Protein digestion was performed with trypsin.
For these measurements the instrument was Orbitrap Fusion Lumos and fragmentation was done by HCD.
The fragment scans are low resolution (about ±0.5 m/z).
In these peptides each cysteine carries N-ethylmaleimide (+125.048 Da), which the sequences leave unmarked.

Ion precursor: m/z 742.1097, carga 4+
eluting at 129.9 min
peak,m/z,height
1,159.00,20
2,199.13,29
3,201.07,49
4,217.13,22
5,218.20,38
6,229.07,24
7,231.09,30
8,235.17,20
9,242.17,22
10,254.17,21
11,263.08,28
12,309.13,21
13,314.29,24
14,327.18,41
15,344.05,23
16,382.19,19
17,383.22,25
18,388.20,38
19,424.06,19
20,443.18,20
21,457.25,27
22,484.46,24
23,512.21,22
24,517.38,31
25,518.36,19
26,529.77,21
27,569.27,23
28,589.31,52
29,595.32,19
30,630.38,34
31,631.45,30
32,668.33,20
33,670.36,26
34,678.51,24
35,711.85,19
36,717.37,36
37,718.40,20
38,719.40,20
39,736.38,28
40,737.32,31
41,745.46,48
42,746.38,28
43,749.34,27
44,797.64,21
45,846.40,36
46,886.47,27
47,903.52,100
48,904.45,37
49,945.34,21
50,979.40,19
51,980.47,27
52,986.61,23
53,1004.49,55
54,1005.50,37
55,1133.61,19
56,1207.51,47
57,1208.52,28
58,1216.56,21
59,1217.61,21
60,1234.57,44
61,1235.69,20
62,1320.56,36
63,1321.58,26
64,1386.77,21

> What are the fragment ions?
218.20 is y2 | 235.17 is a2 | 263.08 is b2 | 388.20 is y4 | 443.18 is b4-H2O | 517.38 is y5 | 589.31 is b5 | 630.38 is y6 | 717.37 is b11++ | 719.40 is b6-NH3 | 736.38 is b6 | 745.46 is y7 | 746.38 is y7 isotope | 846.40 is y8 | 886.47 is y9-NH3 | 903.52 is y9 | 904.45 is y9 isotope | 979.40 is b8 | 986.61 is y10-H2O | 1004.49 is y10 | 1005.50 is y10 isotope | 1133.61 is y11 | 1207.51 is b9 | 1208.52 is b9 isotope | 1217.61 is y12-NH3 | 1234.57 is y12 | 1235.69 is y12 isotope | 1320.56 is b10 | 1321.58 is b10 isotope | 1386.77 is y14-H2O

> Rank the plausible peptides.
1. FDPTQFQDCIIQGLTETGTDLEAVAK | 0.99

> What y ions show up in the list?
y2, y4, y5, y6, y7, y8, y9, y10, y11 and y12.

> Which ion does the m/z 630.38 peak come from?
Peak m/z 630.38 -> y6: the last 6 residues (LEAVAK), charge 1+.

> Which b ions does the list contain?
b2, b5, b6, b8, b9, b10 and b11.

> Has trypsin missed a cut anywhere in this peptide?
No.